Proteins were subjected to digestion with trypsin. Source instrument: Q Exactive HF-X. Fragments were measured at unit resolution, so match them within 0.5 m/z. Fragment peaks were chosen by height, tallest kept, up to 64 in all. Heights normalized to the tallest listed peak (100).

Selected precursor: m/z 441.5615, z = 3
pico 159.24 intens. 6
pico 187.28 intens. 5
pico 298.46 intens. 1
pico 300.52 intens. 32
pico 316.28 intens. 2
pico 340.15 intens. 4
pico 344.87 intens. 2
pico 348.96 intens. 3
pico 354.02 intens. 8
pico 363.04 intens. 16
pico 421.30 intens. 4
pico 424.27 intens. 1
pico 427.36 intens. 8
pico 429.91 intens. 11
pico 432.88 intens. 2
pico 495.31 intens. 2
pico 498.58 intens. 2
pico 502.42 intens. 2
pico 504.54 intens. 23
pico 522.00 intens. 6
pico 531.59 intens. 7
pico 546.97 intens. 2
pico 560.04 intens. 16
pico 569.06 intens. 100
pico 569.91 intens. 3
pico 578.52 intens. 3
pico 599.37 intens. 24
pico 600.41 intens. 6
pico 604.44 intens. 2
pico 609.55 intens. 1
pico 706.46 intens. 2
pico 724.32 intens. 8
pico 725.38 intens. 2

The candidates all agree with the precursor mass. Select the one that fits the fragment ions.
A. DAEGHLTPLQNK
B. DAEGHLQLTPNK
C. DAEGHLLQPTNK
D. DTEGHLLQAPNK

A

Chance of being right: 0.99
Interpreted peaks: 599.37 = y5, 300.52 = y5^2, 504.54 = y9^2, 569.06 = y10^2, 724.32 = b7, 363.04 = b7^2, 560.04 = y10-H2O^2, 600.41 = y5 iso1, 725.38 = b7 iso1